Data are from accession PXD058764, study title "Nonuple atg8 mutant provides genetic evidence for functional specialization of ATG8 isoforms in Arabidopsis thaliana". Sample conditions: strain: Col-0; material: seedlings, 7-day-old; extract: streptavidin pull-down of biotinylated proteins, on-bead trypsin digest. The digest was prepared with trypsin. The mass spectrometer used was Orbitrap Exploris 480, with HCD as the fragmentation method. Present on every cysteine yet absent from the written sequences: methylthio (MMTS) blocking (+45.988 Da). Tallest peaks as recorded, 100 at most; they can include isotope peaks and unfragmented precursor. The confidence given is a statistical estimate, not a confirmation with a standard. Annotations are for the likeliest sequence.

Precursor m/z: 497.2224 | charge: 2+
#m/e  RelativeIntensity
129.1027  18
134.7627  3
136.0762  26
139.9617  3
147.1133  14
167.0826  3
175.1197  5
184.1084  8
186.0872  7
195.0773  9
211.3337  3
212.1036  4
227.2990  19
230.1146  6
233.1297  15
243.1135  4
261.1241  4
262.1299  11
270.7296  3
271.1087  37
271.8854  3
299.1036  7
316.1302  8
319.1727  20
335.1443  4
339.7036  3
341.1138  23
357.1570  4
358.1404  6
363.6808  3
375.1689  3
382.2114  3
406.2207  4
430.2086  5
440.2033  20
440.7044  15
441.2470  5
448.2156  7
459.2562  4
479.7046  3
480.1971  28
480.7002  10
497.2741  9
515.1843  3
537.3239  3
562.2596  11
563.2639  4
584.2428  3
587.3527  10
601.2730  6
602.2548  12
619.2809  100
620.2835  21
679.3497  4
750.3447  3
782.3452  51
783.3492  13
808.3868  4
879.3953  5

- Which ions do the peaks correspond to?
  175.1197: y1, 319.1727: y3, 448.2156: y4, 562.2596: y5, 619.2809: y6, 782.3452: y7, 879.3953: y8, 440.2033: y8^2, 212.1036: b2, 375.1689: b3, 430.2086: y4-H2O, 601.2730: y6-H2O, 602.2548: y6-NH3, 195.0773: b2-NH3, 357.1570: b3-H2O, 358.1404: b3-NH3, 184.1084: a2, 233.1297: internal PY-CO, 261.1241: internal PY, 136.0762: imm. Y, 440.7044: y8^2+i, 563.2639: y5+i, 620.2835: y6+i, 783.3492: y7+i

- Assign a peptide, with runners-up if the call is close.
  NPYGNEGSR [almost certain]

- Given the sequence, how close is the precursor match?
  Calc. m/z 497.2229, error -0.9 ppm.

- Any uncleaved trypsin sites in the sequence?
  No.

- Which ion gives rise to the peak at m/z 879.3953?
  The ion y8 gives the peak at m/z 879.3953; it corresponds to the last 8 residues (PYGNEGSR), charge 1+.